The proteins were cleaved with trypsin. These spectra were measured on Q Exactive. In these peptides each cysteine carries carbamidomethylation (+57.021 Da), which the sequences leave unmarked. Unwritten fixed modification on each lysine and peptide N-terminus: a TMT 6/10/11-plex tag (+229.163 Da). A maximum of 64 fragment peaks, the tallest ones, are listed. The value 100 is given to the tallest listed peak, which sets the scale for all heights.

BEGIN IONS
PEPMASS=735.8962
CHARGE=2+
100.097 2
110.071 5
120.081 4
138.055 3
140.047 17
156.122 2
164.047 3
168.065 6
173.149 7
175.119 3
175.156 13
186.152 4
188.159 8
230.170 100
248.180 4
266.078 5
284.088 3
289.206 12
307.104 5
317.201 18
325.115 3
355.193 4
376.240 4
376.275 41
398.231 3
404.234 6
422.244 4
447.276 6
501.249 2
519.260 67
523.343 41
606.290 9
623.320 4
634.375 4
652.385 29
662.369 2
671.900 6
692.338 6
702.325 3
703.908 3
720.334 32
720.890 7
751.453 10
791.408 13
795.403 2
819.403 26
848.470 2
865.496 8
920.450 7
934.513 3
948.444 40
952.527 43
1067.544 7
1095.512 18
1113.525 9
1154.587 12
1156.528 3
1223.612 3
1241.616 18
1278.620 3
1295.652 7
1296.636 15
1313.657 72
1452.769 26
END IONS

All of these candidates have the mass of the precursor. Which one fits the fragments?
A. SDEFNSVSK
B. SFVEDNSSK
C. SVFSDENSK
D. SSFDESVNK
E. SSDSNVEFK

E

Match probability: 0.99
Ion assignments: 376.275 (y1), 523.343 (y2), 652.385 (y3), 751.453 (y4), 865.496 (y5), 952.527 (y6), 1067.544 (y7), 1154.587 (y8), 317.201 (b1), 404.234 (b2), 519.260 (b3), 606.290 (b4), 720.334 (b5), 819.403 (b6), 948.444 (b7), 1095.512 (b8), 634.375 (y3-18), 848.470 (y5-17), 934.513 (y6-18), 501.249 (b3-18), 702.325 (b5-18), 289.206 (a1), 376.240 (a2), 692.338 (a5), 791.408 (a6), 920.450 (a7), 120.081 (immonium F), 230.170 (cleaved tag)